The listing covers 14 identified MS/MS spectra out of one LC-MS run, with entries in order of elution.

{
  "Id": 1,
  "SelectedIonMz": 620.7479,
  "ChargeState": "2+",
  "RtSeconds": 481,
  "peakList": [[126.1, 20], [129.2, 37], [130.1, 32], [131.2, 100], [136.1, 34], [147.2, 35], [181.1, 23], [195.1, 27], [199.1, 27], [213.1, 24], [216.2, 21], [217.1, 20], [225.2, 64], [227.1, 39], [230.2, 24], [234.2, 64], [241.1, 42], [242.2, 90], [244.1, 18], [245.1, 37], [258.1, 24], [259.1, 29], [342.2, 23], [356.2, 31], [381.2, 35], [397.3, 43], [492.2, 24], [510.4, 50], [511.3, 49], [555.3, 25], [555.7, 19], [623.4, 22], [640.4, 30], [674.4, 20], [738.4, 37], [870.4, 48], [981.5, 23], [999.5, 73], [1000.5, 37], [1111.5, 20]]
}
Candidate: EDEEDIEM(ox)SK
Certainty: confident
Theoretical neutral mass: 1239.4813 Da
Cleavages seen: 8 of 9
Species: Apis mellifera
Measured neutral mass: 1239.481 Da
Ions assigned: y1 +K (147.2) | y2 +S (234.2) | y3 +M(ox) (381.2) | y4 +E (510.4) | y5 +I (623.4) | y6 +D (738.4) | y9 +DEE (1111.5) | b2 +ED (245.1) | y1-H2O (129.2) | y2-H2O (216.2) | y4-H2O (492.2) | b2-H2O (227.1) | b3-H2O (356.2)

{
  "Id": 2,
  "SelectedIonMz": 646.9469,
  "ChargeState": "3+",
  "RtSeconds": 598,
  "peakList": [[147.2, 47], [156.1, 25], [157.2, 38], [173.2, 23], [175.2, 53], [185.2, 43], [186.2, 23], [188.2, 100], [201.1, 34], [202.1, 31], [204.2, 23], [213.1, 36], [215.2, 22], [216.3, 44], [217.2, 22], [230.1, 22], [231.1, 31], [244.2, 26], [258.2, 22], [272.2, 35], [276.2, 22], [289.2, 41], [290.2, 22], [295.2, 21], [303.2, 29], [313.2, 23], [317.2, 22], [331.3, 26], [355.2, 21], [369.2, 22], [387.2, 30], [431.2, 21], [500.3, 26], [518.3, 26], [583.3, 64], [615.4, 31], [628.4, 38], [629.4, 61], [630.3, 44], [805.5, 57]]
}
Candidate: NTNSATDTTDISANEDNR
Certainty: probable
Theoretical neutral mass: 1937.8199 Da
Cleavages seen: 4 of 17
Species: Apis mellifera
Measured neutral mass: 1937.819 Da
Ions assigned: y1 +R (175.2) | y2 +N (289.2) | b2 +NT (216.3) | b6++ (295.2) | y1-H2O (157.2) | y3-NH3 (387.2) | b3-NH3 (313.2) | a2 (188.2) | y7 or b8 (805.5)

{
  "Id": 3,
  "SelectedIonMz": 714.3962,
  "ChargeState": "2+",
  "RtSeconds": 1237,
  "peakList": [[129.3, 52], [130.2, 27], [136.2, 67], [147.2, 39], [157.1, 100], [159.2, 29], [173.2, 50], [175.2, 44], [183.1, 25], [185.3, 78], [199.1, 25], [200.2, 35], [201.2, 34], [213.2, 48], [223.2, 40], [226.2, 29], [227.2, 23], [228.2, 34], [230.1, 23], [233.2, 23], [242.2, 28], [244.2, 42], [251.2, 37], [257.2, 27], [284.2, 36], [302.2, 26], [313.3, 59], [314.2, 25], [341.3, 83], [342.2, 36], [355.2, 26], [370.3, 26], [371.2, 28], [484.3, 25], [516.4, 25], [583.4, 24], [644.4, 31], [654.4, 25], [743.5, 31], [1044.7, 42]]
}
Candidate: AIQATAEVQQQLK
Certainty: confident
Theoretical neutral mass: 1426.7780 Da
Cleavages seen: 7 of 12
Species: Apis mellifera
Measured neutral mass: 1426.778 Da
Ions assigned: y1 +K (147.2) | y4 +QQL (516.4) | y5 +Q (644.4) | y6 +V (743.5) | y9 +TAE (1044.7) | b2 +AI (185.3) | b3 +Q (313.3) | y2-H2O (242.2) | y3-H2O (370.3) | a2 (157.1)

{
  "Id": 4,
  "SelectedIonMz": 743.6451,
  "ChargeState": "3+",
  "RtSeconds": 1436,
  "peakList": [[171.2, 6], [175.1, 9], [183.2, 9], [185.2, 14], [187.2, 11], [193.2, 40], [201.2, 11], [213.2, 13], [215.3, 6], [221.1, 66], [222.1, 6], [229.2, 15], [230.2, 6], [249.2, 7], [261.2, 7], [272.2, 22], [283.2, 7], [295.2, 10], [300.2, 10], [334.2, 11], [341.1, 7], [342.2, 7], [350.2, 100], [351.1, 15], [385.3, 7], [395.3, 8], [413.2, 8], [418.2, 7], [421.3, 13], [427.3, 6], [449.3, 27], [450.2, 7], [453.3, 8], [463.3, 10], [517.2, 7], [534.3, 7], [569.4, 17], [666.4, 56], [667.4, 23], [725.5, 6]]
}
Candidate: GGGEEEDDLTQGMEDPPAEPR
Certainty: probable
Theoretical neutral mass: 2227.9175 Da
Cleavages seen: 5 of 20
Species: Apis mellifera
Measured neutral mass: 2227.913 Da
Ions assigned: y1 +R (175.1) | y2 +P (272.2) | y3++ +E (201.2) | y5 +PA (569.4) | y6 +P (666.4) | b4-H2O (283.2) | y6 iso1 (667.4)

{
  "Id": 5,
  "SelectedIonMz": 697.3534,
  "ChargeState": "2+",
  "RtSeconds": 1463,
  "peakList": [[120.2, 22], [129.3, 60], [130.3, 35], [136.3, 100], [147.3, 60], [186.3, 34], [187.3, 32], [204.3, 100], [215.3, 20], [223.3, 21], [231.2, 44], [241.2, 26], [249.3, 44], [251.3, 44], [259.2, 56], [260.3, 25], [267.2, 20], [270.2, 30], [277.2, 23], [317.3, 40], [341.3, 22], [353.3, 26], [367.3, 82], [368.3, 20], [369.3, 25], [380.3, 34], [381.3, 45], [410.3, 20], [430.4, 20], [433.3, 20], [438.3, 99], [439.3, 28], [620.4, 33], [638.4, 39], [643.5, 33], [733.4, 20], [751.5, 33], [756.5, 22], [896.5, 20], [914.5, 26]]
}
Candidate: EEIEHIYIYGK
Certainty: confident
Theoretical neutral mass: 1392.6925 Da
Cleavages seen: 7 of 10
Species: Apis mellifera
Measured neutral mass: 1392.692 Da
Ions assigned: y1 +K (147.3) | y2 +G (204.3) | y3 +Y (367.3) | y5 +YI (643.5) | y6 +I (756.5) | b2 +EE (259.2) | b5 +IEH (638.4) | b6 +I (751.5) | b7 +Y (914.5) | y2-H2O (186.3) | b2-H2O (241.2) | b5-H2O (620.4) | b6-H2O (733.4) | b7-H2O (896.5) | a2 (231.2) | imm(Y) (136.3) | y3 iso1 (368.3)

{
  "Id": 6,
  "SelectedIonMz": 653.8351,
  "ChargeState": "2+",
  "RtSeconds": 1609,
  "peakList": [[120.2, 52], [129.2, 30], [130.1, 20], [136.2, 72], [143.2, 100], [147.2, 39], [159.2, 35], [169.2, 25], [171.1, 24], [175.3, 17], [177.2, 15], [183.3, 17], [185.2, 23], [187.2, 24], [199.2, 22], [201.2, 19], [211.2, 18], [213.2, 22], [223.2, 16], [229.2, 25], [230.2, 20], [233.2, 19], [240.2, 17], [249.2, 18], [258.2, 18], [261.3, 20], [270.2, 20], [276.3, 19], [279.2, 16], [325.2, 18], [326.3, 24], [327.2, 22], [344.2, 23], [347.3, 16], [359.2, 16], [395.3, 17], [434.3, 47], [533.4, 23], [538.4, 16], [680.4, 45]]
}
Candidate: GIDNNIFVSAEK
Certainty: confident
Theoretical neutral mass: 1305.6565 Da
Cleavages seen: 7 of 11
Species: Apis mellifera
Measured neutral mass: 1305.656 Da
Ions assigned: y1 +K (147.2) | y2 +E (276.3) | y3 +A (347.3) | y4 +S (434.3) | y5 +V (533.4) | y6 +F (680.4) | b2 +GI (171.1) | y1-H2O (129.2) | a2 (143.2) | a3 or y2-H2O (258.2) | imm(F) (120.2)

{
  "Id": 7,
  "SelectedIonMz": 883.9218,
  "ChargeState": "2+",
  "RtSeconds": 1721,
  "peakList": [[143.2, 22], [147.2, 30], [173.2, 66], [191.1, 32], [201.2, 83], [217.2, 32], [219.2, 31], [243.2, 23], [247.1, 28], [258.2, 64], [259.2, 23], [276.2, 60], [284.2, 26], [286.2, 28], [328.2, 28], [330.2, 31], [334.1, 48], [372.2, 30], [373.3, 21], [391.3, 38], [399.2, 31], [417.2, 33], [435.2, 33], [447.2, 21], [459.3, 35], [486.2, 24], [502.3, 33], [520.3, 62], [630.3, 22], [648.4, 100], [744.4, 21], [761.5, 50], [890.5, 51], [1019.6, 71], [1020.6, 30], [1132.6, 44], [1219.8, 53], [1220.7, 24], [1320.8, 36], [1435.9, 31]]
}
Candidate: ISMDTSLEEIKEDEK
Certainty: confident
Theoretical neutral mass: 1765.8292 Da
Cleavages seen: 13 of 14
Species: Apis mellifera
Measured neutral mass: 1765.829 Da
Ions assigned: y1 +K (147.2) | y2 +E (276.2) | y3 +D (391.3) | y4 +E (520.3) | y5 +K (648.4) | y6 +I (761.5) | y7 +E (890.5) | y8 +E (1019.6) | y9 +L (1132.6) | y10 +S (1219.8) | y11 +T (1320.8) | y12 +D (1435.9) | b2 +IS (201.2) | b4 +MD (447.2) | y2-H2O (258.2) | y4-H2O (502.3) | y5-H2O (630.3) | y6-NH3 (744.4) | a2 (173.2) | y8 iso1 (1020.6) | y10 iso1 (1220.7)

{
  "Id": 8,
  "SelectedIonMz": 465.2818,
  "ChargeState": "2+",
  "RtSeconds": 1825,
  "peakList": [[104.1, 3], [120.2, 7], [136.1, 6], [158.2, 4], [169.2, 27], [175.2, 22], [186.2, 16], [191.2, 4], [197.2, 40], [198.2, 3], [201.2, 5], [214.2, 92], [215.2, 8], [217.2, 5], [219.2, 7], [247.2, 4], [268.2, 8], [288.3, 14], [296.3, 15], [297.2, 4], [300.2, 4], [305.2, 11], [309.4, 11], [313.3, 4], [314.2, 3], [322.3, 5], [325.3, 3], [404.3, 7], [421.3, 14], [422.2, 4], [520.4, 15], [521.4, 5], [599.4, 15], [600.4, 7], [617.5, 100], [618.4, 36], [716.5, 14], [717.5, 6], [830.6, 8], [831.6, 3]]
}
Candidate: VNVPVVFR
Certainty: confident
Theoretical neutral mass: 928.5494 Da
Cleavages seen: 7 of 7
Species: Apis mellifera
Measured neutral mass: 928.549 Da
Ions assigned: y1 +R (175.2) | y2 +F (322.3) | y3 +V (421.3) | y4 +V (520.4) | y5 +P (617.5) | y5++ (309.4) | y6 +V (716.5) | y7 +N (830.6) | b2 +VN (214.2) | b3 +V (313.3) | y1-NH3 (158.2) | y2-NH3 (305.2) | y3-NH3 (404.3) | y5-H2O (599.4) | b2-NH3 (197.2) | b3-NH3 (296.3) | a2 (186.2) | imm(F) (120.2) | y3 iso1 (422.2) | y4 iso1 (521.4) | y5 iso1 (618.4) | y6 iso1 (717.5) | y7 iso1 (831.6)

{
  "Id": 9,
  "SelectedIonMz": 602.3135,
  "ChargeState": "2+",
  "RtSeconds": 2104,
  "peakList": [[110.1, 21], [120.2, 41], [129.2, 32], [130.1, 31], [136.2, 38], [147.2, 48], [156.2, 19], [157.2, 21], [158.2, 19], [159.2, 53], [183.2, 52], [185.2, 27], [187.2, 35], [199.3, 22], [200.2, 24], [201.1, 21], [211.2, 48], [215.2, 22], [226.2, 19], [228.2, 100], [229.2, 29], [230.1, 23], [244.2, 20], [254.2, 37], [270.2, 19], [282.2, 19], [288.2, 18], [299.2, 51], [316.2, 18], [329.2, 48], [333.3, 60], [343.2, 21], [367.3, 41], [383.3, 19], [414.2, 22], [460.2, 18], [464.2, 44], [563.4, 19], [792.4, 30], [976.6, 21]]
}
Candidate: LNALNDVMWK
Certainty: confident
Theoretical neutral mass: 1202.6118 Da
Cleavages seen: 7 of 9
Species: Apis mellifera
Measured neutral mass: 1202.612 Da
Ions assigned: y1 +K (147.2) | y2 +W (333.3) | y3 +M (464.2) | y4 +V (563.4) | y6 +ND (792.4) | y8 +AL (976.6) | b2 +LN (228.2) | b3 +A (299.2) | y1-H2O (129.2) | y2-NH3 (316.2) | b2-NH3 (211.2) | b3-NH3 (282.2) | a2 (200.2) | imm(W) (159.2)

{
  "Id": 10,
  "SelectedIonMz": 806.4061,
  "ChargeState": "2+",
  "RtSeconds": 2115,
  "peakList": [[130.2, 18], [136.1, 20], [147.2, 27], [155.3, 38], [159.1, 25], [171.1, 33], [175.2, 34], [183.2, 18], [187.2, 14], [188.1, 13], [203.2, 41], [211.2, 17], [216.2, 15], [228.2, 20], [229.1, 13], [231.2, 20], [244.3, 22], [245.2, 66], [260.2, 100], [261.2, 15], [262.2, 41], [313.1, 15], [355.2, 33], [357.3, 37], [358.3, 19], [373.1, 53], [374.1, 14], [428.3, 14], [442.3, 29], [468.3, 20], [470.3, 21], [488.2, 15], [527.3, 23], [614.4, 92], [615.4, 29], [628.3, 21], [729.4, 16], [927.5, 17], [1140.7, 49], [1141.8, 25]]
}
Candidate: (ac)-AMQVPTNVDPEQIK
Certainty: confident
Theoretical neutral mass: 1610.7974 Da
Cleavages seen: 7 of 13
Species: Apis mellifera
Measured neutral mass: 1610.798 Da
Ions assigned: y1 +K (147.2) | y2 +I (260.2) | y5 +PEQ (614.4) | y6 +D (729.4) | y10 (1140.7) | b2 +(ac)-AM (245.2) | b3 +Q (373.1) | y1-NH3 (130.2) | b3-H2O (355.2) | b3 iso1 (374.1) | y5 iso1 (615.4) | y10 iso1 (1141.8)

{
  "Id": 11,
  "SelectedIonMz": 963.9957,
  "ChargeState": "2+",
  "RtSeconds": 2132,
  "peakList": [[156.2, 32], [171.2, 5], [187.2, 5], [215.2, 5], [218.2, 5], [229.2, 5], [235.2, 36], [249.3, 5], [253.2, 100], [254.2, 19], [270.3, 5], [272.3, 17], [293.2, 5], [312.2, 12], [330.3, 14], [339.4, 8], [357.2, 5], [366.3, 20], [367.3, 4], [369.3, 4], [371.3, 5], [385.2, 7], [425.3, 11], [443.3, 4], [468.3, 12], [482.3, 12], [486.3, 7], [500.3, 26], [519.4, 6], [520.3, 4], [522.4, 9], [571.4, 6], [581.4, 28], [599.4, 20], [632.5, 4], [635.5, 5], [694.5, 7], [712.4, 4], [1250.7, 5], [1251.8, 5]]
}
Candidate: IGTIYEGTSNMQLSTIAK
Certainty: probable
Theoretical neutral mass: 1925.9768 Da
Cleavages seen: 7 of 17
Species: Apis mellifera
Measured neutral mass: 1925.977 Da
Ions assigned: y2 +AK (218.2) | y5 +STI (519.4) | y6 +L (632.5) | y12 (1250.7) | b2 +IG (171.2) | b3 +T (272.3) | b4 +I (385.2) | a4 (357.2) | y12 iso1 (1251.8)

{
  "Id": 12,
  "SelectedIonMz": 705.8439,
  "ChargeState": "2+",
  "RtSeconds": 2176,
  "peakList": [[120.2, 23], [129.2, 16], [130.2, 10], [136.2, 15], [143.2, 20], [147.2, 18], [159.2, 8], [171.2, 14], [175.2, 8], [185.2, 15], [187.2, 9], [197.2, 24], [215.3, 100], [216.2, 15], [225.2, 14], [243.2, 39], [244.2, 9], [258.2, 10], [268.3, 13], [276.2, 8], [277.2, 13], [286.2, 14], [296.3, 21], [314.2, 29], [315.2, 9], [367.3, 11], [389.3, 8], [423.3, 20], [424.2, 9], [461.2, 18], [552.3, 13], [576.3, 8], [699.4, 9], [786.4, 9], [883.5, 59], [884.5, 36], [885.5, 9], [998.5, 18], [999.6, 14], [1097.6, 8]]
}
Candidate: ELAVDPSFEFEK
Certainty: confident
Theoretical neutral mass: 1409.6715 Da
Cleavages seen: 10 of 11
Species: Apis mellifera
Measured neutral mass: 1409.673 Da
Ions assigned: y1 +K (147.2) | y2 +E (276.2) | y3 +F (423.3) | y4 +E (552.3) | y5 +F (699.4) | y6 +S (786.4) | y7 +P (883.5) | y8 +D (998.5) | y9 +V (1097.6) | b2 +EL (243.2) | b3 +A (314.2) | y1-H2O (129.2) | y2-H2O (258.2) | b2-H2O (225.2) | b3-H2O (296.3) | a2 (215.3) | a3 (286.2) | imm(F) (120.2) | y7 iso1 (884.5) | y8 iso1 (999.6)

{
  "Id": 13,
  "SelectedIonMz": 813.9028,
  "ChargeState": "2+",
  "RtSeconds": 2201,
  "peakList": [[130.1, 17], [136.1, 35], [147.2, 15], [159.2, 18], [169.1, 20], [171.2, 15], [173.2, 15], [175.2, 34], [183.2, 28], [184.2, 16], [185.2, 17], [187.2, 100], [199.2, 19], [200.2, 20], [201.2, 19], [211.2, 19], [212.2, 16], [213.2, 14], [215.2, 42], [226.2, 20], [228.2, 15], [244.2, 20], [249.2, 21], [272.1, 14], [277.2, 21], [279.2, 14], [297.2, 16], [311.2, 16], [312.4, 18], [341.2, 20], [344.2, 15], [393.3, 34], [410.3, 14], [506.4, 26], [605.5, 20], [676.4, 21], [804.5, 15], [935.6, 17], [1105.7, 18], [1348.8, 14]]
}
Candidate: TIENSM(ox)MQAVIAFR
Certainty: probable
Other possibilities: TIENSMM(ox)QAVIAFR - unlikely
Theoretical neutral mass: 1625.7905 Da
Cleavages seen: 9 of 13
Species: Apis mellifera
Measured neutral mass: 1625.791 Da
Ions assigned (best match): y1 +R (175.2) | y3 +AF (393.3) | y4 +I (506.4) | y5 +V (605.5) | y6 +A (676.4) | y7 +Q (804.5) | y8 +M (935.6) | b2 +TI (215.2) | b3 +E (344.2) | a2 (187.2)

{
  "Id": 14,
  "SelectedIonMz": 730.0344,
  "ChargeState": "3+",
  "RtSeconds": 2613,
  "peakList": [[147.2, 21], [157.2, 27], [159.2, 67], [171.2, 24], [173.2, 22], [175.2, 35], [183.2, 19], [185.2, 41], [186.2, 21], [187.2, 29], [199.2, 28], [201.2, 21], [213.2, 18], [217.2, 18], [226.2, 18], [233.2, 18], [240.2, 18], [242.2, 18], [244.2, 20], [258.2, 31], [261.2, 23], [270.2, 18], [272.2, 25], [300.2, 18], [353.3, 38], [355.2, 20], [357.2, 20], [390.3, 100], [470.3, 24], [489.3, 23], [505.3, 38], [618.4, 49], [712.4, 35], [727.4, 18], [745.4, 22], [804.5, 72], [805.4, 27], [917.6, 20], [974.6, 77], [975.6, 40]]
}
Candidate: IATEDSGAPTATVGLWIDAGSR
Certainty: probable
Theoretical neutral mass: 2187.0808 Da
Cleavages seen: 9 of 21
Species: Apis mellifera
Measured neutral mass: 2187.081 Da
Ions assigned: y1 +R (175.2) | y4 +AGS (390.3) | y5 +D (505.3) | y6 +I (618.4) | y7 +W (804.5) | y8 +L (917.6) | y9 +G (974.6) | b2 +IA (185.2) | b8 (745.4) | y2-H2O (244.2) | b8-H2O (727.4) | a3 (258.2) | a2 or y1-H2O (157.2) | imm(W) (159.2) | y7 iso1 (805.4) | y9 iso1 (975.6)

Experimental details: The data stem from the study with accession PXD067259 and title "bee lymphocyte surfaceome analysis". The sample was taken from Apis mellifera. Experimental condition: material: hemocytes; extract: cell-surface tryptic shaving peptides. Proteolytic enzyme: trypsin. Tandem mass spectra were obtained on Orbitrap Exploris 240 by means of HCD fragmentation. Fragment m/z values are accurate only to about 0.5.